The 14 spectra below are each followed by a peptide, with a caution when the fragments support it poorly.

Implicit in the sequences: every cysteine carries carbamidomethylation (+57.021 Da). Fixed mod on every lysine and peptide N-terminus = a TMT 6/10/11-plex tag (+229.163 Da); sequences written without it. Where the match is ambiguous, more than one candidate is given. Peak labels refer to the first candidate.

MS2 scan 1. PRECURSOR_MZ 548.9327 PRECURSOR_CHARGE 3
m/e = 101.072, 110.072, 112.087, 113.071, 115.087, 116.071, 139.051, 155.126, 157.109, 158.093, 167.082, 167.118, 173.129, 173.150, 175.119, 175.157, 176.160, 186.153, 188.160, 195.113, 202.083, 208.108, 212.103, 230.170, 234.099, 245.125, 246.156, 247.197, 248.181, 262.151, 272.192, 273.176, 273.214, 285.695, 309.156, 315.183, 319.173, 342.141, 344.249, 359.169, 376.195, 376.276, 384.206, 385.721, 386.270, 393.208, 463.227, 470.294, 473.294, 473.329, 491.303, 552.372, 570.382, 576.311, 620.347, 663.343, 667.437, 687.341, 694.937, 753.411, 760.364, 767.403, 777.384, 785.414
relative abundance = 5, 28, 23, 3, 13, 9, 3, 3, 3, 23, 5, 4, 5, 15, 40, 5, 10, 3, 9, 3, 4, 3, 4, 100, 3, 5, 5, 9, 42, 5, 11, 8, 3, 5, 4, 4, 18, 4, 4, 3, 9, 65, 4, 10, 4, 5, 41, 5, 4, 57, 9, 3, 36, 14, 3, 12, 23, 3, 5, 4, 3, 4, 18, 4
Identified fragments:
112.087,imm R-NH3
157.109,y1-H2O
158.093,y1-NH3
175.119,y1
230.170,whole tag
245.125,y2-NH3
262.151,y2
359.169,y3-NH3
376.195,y3
385.721,b5-H3PO4 2+
386.270,b1
463.227,y4
470.294,b2-NH3
576.311,y5
663.343,y6
760.364,y7-NH3
777.384,y7
Possible sequences:
#1 RTVS[+79.9663]DNSLSNSR (90%)
#2 RT[+79.9663]VSDNSLSNSR (5%)
The fragments leave the site open.
Formula: C59[13C]4H111N21[15N]O27P
Protein match: Formin-binding protein 1 (FNBP1, Q96RU3)

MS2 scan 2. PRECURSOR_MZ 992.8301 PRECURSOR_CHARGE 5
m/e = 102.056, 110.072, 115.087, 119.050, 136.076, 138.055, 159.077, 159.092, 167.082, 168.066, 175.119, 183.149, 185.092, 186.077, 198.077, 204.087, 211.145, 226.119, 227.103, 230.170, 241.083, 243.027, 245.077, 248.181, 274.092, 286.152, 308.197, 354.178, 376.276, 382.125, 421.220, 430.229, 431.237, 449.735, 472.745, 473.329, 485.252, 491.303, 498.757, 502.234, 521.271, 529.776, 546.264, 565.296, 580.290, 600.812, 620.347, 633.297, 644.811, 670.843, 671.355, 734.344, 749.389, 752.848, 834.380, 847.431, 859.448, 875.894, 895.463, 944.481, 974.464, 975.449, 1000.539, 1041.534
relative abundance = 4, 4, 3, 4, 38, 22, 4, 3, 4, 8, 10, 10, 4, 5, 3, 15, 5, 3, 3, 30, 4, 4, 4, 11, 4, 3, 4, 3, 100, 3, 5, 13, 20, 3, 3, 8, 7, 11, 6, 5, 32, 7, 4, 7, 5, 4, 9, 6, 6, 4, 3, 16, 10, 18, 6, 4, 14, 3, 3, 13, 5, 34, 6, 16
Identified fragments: no ion series assigned
Possible sequences: none found

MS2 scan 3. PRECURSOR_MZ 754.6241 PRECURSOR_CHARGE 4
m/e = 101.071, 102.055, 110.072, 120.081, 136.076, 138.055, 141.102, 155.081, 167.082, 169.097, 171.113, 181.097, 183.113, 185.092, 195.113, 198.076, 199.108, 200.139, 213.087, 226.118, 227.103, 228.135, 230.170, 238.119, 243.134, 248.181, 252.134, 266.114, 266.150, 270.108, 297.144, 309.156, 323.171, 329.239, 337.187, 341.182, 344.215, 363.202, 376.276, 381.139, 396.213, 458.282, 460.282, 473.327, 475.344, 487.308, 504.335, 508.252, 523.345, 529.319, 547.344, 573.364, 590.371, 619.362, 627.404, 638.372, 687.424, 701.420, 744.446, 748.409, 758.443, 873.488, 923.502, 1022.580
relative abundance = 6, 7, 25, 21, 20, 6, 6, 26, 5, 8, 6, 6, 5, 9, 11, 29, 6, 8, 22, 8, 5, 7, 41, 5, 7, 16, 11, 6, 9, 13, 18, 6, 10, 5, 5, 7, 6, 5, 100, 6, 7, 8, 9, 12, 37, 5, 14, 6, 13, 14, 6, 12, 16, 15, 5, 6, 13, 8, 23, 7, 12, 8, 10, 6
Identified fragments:
102.055,imm E
110.072,imm H
230.170,whole tag
270.108,GPD internal
329.239,b1
344.215,y4 2+
376.276,y1
458.282,b2
475.344,y2
529.319,b3
590.371,y3
687.424,y4
744.446,y5
873.488,y6
923.502,b7-H3PO4
1022.580,b8-H3PO4
Possible sequences:
#1 VEAPS[+79.9663]LDVHMDSPDINIEGPDVK (90%)
#2 VEAPSLDVHMDS[+79.9663]PDINIEGPDVK (5%)
The fragments leave the site open.
Formula: C122[13C]8H210N29[15N]2O46PS
Protein match: Neuroblast differentiation-associated protein AHNAK (AHNAK, Q09666)

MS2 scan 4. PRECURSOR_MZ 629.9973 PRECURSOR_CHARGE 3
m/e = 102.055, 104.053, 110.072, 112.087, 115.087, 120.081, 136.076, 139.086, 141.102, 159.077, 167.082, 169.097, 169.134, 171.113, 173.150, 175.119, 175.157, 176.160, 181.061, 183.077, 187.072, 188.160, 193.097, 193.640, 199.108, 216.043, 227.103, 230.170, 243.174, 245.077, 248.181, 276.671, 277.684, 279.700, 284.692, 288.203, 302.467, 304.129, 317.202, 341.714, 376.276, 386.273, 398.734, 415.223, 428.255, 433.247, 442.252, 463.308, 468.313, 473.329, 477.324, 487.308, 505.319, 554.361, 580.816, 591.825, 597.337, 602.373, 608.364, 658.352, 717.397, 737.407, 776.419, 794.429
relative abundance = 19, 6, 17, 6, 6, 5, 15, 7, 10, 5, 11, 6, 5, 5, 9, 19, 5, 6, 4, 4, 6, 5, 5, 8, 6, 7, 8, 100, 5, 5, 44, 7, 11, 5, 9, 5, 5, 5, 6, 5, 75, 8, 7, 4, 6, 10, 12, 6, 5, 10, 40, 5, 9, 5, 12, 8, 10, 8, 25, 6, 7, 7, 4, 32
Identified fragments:
102.055,imm E
104.053,imm M
112.087,imm R-NH3
193.640,b1 2+
230.170,whole tag
243.174,b2 2+
277.684,b3-H3PO4 2+
341.714,b4-H3PO4 2+
376.276,y1
386.273,b1
398.734,b5-H3PO4 2+
442.252,b6-H3PO4 2+
468.313,b2-NH3
477.324,y2
554.361,b3-H3PO4
591.825,b9-H3PO4 2+
597.337,p-H3PO4 3+
608.364,y3
737.407,y4
776.419,y5-H2O
794.429,y5
Possible sequences:
#1 RVS[+79.9663]QNSLGEMTK (98%)
Formula: C70[13C]8H137N20[15N]2O27PS
Protein match: Kinase D-interacting substrate of 220 kDa (KIDINS220, Q9ULH0)

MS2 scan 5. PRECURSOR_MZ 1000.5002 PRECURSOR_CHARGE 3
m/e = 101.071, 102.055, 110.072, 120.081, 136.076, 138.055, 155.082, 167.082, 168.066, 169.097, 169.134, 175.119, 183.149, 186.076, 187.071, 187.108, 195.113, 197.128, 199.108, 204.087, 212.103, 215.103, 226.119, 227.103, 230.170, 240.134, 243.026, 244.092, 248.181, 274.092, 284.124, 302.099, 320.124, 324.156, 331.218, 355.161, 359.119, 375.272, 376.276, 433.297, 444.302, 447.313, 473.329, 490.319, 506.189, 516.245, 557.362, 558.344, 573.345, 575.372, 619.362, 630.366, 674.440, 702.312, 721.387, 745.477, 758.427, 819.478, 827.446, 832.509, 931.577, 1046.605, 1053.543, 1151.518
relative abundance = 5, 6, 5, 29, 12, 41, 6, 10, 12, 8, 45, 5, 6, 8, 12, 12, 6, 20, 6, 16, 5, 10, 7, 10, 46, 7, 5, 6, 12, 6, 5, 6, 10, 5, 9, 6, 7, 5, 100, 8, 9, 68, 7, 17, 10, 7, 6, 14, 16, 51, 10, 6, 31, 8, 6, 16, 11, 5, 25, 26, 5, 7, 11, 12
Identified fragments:
101.071,imm Q
102.055,imm E
120.081,imm F
169.097,VS-H2O internal
169.134,PV-CO internal
187.071,EG internal
187.108,VS internal
197.128,PV internal
199.108,PE-CO internal
215.103,DV internal
227.103,PE internal
230.170,whole tag
244.092,GDA internal
302.099,DAD internal
320.124,FGD internal
324.156,PEP internal
331.218,b1
359.119,GDAD internal
376.276,y1
444.302,b2
447.313,y2
516.245,PVFGD internal
557.362,y3-H2O
558.344,y3-NH3
573.345,b3
575.372,y3
630.366,b4
674.440,y4
745.477,y5
758.427,b5
827.446,b6-H3PO4
832.509,y6
931.577,y7
1046.605,y8
1053.543,b8-H3PO4
1151.518,b8
Possible sequences:
#1 TIEGQS[+79.9663]PEPVFGDADVDVSAVQAK selected as M+2 (99%)
Formula: C122[13C]8H208N29[15N]2O47P
Protein match: TBC1 domain family member 30 (TBC1D30, Q9Y2I9)

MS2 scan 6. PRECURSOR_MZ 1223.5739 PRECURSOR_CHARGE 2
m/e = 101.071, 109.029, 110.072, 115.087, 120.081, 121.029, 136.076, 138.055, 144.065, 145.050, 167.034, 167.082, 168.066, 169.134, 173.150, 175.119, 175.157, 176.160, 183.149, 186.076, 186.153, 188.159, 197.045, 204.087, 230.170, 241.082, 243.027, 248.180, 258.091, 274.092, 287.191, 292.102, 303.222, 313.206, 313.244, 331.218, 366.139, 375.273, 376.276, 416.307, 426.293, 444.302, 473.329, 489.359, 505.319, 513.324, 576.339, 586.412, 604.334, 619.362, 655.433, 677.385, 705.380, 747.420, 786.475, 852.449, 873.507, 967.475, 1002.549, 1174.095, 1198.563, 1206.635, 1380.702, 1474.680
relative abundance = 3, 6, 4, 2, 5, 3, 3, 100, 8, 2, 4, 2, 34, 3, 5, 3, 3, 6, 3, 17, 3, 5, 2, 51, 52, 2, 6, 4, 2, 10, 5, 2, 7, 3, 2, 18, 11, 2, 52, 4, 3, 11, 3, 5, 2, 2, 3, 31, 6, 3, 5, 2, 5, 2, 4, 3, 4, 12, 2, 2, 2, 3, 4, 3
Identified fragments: no ion series assigned
Possible sequences: no peptide assigned

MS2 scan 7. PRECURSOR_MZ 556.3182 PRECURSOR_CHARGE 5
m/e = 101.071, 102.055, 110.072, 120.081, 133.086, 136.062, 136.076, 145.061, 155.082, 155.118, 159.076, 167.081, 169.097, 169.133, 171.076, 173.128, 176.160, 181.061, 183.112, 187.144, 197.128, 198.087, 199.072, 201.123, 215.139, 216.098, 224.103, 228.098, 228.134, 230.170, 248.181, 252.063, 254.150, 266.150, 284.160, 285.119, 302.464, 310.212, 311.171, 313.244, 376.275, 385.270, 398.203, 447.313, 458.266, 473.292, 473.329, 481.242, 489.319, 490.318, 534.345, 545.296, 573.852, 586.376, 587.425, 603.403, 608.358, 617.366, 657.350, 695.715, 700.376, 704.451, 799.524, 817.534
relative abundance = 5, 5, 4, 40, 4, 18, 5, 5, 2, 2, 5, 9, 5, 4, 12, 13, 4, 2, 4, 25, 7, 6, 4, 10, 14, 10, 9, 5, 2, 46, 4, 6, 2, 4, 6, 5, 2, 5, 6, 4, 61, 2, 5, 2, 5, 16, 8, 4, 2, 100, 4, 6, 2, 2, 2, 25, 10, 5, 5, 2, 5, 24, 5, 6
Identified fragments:
102.055,imm E
120.081,imm F
145.061,SG internal
159.076,AS internal
173.128,SL-CO internal
183.112,SL-H2O internal
187.144,LT-CO internal
197.128,LT-H2O internal
198.087,SGA-H2O internal
201.123,SL internal
215.139,LT internal
216.098,SGA internal
228.134,LN internal
230.170,whole tag
376.275,y1
385.270,b3-H3PO4 2+
473.292,y2-NH3
490.318,y2
573.852,b6-H3PO4 2+
586.376,y3-NH3
587.425,b1
603.403,y3
608.358,y10-NH3 2+
617.366,b7-H3PO4 2+
657.350,b7-H2O 2+
704.451,y4
799.524,y5-H2O
817.534,y5
Possible sequences:
#1 KLS[+79.9663]FTESLTSGASLLTLNK (75%)
#2 KLSFT[+79.9663]ESLTSGASLLTLNK (10%)
#3 KLSFTES[+79.9663]LTSGASLLTLNK (5%)
The fragments leave the site open.
Protein match: Nuclear factor NF-kappa-B p105 subunit (NFKB1, P19838)

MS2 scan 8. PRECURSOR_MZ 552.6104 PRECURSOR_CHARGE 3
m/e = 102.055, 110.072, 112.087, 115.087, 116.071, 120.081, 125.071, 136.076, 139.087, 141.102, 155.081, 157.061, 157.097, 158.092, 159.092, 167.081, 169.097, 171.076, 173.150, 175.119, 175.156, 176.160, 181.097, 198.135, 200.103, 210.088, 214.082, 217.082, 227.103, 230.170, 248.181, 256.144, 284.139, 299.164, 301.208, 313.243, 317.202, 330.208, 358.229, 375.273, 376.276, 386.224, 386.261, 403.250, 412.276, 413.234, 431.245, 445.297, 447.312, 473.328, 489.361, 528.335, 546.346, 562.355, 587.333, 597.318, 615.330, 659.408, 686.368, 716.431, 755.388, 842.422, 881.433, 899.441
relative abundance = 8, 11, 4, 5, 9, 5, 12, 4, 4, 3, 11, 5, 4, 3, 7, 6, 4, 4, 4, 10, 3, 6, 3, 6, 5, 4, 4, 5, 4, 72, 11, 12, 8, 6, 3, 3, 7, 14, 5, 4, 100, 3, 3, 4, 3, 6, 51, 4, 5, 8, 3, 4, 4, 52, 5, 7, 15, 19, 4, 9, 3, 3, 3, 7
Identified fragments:
155.081,GP internal
159.092,imm W
230.170,whole tag
256.144,PW-CO internal
284.139,PW internal
317.202,b1
330.208,y3 2+
376.276,y1
403.250,a2
413.234,b2-H2O
431.245,b2
562.355,y2
587.333,a4
597.318,b4-H2O
615.330,b4
659.408,y3
686.368,b5
716.431,y4
755.388,b6-H3PO4
842.422,b7-H3PO4
899.441,b8-H3PO4
Possible sequences:
#1 SNPSAS[+79.9663]SGPWK (70%)
#2 SNPSASS[+79.9663]GPWK (25%)
The fragments leave the site open.
Protein match: Chromosome alignment-maintaining phosphoprotein 1 (CHAMP1, Q96JM3)

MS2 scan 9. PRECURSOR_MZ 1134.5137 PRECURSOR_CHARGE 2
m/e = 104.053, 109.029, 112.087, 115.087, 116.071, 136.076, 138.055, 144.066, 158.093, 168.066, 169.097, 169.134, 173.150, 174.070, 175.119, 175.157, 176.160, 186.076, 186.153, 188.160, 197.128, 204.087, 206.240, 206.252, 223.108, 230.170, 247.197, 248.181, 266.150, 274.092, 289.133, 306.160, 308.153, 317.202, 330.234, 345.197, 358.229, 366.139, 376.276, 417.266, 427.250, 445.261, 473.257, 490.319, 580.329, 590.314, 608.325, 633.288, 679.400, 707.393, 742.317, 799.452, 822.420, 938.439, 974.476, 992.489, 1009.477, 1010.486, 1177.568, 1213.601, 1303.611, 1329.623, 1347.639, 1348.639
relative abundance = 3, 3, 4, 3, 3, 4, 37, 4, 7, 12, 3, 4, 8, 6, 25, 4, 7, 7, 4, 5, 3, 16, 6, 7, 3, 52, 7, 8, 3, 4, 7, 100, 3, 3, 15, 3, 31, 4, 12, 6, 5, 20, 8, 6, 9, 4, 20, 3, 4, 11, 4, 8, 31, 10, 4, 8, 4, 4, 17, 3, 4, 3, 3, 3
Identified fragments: no ion series assigned
Possible sequences: unknown

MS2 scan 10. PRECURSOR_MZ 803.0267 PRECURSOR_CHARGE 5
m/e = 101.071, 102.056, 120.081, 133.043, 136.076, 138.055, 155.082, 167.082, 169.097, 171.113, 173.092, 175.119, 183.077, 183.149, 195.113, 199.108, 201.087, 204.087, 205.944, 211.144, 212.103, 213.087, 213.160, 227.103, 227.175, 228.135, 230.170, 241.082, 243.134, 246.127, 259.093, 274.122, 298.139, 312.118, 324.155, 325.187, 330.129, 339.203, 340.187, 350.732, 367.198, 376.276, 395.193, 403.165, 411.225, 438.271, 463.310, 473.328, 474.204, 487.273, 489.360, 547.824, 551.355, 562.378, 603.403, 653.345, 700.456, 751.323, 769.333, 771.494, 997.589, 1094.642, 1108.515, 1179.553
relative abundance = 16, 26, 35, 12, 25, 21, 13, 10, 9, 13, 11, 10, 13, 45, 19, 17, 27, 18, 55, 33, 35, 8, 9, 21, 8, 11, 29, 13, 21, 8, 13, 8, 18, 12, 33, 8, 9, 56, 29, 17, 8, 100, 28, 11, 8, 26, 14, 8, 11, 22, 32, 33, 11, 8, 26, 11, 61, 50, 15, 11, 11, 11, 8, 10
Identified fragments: no ion series assigned
Possible sequences: none found

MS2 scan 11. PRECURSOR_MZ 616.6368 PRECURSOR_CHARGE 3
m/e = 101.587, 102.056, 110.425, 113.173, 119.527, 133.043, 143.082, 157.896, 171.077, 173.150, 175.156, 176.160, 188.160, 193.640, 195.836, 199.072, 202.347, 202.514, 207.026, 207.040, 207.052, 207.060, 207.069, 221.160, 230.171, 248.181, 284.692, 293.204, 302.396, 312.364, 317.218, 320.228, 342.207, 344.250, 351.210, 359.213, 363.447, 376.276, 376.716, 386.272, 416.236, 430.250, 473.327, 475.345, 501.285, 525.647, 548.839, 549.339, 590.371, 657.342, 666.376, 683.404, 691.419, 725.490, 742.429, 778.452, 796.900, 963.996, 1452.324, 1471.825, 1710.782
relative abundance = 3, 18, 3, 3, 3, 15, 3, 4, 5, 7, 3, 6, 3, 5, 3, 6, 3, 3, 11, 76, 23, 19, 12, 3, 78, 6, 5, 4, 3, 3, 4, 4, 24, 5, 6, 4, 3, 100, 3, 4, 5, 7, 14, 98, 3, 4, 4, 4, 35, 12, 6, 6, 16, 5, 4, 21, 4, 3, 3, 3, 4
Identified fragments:
102.056,imm E
133.043,imm C(cam)
193.640,b1 2+
230.171,whole tag
284.692,b3-H3PO4 2+
342.207,b4-H3PO4 2+
376.276,y1
386.272,b1
475.345,y2
590.371,y3
683.404,b4-H3PO4
691.419,y4
778.452,y5
Possible sequences:
#1 RLS[+79.9663]DCESTDVK (99%)
Formula: C67[13C]8H129N18[15N]2O29PS
Protein match: Probable helicase senataxin (SETX, Q7Z333)

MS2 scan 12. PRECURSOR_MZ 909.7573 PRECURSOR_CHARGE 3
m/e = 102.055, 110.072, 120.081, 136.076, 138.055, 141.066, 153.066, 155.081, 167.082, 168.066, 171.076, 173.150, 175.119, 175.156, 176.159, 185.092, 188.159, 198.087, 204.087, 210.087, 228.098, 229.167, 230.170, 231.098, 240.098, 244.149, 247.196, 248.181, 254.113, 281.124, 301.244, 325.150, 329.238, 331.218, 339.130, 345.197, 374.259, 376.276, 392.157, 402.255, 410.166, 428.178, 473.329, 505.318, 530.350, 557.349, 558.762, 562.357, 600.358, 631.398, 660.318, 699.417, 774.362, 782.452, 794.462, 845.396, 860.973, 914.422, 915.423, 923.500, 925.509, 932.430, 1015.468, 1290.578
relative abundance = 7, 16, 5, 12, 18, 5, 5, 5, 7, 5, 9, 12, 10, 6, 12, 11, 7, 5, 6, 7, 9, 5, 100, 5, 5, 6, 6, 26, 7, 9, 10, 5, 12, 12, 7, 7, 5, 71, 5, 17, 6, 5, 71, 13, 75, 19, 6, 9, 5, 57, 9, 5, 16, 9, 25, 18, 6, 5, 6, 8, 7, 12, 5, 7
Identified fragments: no ion series assigned
Possible sequences: unknown

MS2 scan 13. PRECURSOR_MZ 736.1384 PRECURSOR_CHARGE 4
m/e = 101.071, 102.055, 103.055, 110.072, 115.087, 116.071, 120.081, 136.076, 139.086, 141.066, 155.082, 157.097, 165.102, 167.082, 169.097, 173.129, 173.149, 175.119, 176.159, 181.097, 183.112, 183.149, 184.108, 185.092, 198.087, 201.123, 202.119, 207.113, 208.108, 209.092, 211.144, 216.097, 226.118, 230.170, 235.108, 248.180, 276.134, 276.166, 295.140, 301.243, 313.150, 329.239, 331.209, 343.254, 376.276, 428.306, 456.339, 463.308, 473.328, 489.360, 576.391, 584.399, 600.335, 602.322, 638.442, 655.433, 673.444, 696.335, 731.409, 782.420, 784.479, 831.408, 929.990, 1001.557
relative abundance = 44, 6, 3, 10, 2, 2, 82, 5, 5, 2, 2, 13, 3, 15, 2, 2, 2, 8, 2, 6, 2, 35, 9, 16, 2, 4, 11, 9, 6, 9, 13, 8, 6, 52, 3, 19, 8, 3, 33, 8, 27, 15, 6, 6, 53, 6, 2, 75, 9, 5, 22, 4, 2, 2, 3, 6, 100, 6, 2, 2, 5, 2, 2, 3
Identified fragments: no ion series assigned
Possible sequences: unassigned

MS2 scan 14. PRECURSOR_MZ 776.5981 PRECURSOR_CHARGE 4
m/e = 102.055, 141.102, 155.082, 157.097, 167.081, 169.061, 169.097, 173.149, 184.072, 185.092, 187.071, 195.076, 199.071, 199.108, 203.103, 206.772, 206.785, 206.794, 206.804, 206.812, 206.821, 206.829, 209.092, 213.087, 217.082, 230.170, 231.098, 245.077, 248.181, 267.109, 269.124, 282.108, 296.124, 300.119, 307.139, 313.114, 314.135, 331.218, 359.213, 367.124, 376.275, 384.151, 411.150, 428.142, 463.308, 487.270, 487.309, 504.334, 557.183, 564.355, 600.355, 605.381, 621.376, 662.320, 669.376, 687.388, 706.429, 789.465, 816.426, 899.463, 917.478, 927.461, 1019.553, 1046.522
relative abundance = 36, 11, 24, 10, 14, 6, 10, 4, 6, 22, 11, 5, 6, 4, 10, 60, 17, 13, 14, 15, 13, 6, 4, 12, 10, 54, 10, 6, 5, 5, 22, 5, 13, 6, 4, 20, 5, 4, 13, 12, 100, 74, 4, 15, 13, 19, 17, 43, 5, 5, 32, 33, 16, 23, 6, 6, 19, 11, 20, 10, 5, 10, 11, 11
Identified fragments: no ion series assigned
Possible sequences: no peptide assigned

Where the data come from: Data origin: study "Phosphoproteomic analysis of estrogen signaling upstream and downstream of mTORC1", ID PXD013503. Sampled organism(s): Homo sapiens. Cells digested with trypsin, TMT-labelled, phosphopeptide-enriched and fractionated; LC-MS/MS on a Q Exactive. The instrument in this experiment was Q Exactive.